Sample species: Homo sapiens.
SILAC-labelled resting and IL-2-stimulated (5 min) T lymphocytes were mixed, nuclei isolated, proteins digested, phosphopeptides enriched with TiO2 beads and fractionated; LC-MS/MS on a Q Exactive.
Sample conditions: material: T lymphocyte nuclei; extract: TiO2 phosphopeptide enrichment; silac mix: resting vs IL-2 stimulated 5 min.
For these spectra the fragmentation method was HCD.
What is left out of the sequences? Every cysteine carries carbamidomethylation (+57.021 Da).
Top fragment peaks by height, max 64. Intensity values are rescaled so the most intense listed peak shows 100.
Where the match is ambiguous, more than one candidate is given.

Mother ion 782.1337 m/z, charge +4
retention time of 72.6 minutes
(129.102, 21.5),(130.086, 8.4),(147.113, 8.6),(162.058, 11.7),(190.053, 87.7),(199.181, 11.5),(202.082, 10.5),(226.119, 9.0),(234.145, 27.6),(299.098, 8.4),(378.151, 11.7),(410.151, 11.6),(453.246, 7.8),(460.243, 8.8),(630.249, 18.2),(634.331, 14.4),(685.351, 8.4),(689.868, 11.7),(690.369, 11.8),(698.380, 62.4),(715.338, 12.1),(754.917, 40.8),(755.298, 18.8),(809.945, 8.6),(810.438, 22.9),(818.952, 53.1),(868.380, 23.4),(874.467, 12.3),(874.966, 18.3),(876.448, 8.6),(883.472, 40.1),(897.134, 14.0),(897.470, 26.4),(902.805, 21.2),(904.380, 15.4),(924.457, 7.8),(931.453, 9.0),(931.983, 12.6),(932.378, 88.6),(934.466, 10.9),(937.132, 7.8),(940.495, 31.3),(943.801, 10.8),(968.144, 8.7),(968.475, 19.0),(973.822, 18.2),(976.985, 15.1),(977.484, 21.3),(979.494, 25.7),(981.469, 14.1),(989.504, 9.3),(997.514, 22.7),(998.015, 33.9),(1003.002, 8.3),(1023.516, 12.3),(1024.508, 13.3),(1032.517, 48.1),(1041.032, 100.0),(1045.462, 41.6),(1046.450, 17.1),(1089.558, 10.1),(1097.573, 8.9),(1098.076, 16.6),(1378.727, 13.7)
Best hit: [Acetyl]-M[Oxidation]DDQRDLISNNEQLPMLGRRPGAPESK, 99%
Intensity explained: 76% | Backbone bonds with an ion: 15 of 26 | Protein: HLA class II histocompatibility antigen gamma chain (CD74, P04233) | Protein positions: 17-43 | Organism: Homo sapiens
Annotated peaks:
* 1041.032 = y(19)(2+)
* 932.378 = b(7)
* 190.053 = b(1)
* 698.380 = y(13)(2+)
* 818.952 = y(15)(2+)
* 1032.517 = y(19)-NH3(2+)
* 1045.462 = b(8)
* 754.917 = y(14)(2+)
* 883.472 = y(16)(2+)
* 998.015 = y(18)(2+) 13C
* 940.495 = y(17)(2+)
* 234.145 = y(2)
* 979.494 = y(26)(3+)
* 868.380 = b(7)-CH4SO
* 810.438 = y(15)-NH3(2+)
* 997.514 = y(18)(2+)
* 129.102 = y(1)-H2O
* 902.805 = y(24)(3+)
* 755.298 = b(6)-CH4SO
* 874.966 = y(16)-NH3(2+)
* 1098.076 = y(20)(2+) 13C
* 904.380 = a(7)
* 981.469 = b(8)-CH4SO
* 1378.727 = y(13)-NH3
* 931.983 = y(17)-NH3(2+)
* 874.467 = y(16)-H2O(2+)
* 690.369 = y(13)-NH3(2+) 13C
* 162.058 = a(1)
* 689.868 = y(13)-NH3(2+)
* 410.151 = b(6)(2+)
* 202.082 = SN internal
* 226.119 = PGA internal
* 1097.573 = y(20)(2+)
* 460.243 = y(4)
* 809.945 = y(15)-H2O(2+)
* 147.113 = y(1)
* 130.086 = y(1)-NH3
* 685.351 = y(7)